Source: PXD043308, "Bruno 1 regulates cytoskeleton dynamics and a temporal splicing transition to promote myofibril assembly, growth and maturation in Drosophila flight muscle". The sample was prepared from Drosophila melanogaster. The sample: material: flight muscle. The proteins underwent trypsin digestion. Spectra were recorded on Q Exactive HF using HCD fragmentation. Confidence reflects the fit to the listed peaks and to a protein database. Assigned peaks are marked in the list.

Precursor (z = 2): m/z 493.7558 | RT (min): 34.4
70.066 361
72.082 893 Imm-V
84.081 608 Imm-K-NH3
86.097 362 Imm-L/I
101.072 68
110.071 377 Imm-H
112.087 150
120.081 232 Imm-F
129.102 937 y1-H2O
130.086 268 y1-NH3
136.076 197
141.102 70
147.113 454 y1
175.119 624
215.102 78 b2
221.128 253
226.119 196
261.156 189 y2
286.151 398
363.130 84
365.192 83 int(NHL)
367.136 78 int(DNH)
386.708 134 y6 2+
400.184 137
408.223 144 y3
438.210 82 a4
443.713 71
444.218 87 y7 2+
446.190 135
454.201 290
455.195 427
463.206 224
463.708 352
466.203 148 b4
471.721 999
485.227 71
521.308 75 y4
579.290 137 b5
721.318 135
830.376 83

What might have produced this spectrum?
VDNHLFNK (very strong)